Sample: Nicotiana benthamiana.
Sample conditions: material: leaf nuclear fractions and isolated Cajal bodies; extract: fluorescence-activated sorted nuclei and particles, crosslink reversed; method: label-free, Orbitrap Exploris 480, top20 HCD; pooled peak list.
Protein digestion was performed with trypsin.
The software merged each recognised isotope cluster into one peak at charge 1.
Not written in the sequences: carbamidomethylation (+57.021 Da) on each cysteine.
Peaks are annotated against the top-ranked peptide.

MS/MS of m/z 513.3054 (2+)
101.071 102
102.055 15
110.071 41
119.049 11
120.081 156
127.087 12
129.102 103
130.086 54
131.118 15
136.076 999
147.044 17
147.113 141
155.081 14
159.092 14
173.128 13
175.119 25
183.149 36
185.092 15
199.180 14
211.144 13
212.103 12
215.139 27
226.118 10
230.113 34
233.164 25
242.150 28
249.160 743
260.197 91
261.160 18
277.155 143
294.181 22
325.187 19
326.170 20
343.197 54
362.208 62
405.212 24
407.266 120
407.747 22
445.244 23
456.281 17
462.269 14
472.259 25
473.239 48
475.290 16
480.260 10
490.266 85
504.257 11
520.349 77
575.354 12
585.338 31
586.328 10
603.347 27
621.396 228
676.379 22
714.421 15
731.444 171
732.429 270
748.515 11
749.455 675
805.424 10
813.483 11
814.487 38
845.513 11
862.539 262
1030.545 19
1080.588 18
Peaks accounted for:
- 147.113: y1
- 260.197: y2
- 407.266: y3
- 520.349: y4
- 621.396: y5
- 749.455: y6
- 862.539: y7
- 277.155: b2
- 405.212: b3
- 129.102: y1-H2O
- 130.086: y1-NH3
- 731.444: y6-H2O
- 732.429: y6-NH3
- 845.513: y7-NH3
- 249.160: a2
- 212.103: int QT-H2O
- 215.139: int TL
- 230.113: int QT
- 233.164: int LF-CO
- 242.150: int LQ
- 261.160: int LF
- 325.187: int LQT-H2O
- 343.197: int LQT
- 362.208: int TLF
- 456.281: int LQTL
- 475.290: int TLFI
- 490.266: int QTLF
- 101.071: immonium Q
- 120.081: immonium F
- 136.076: immonium Y
Leading candidate: YLQTLFIK (95%)
Mods: none | Elemental formula: C51H80N10O12 | Calculated mass: 1024.5957 Da | Error: +0.5 ppm | Intensity explained: 87% | Bond coverage: 7 of 7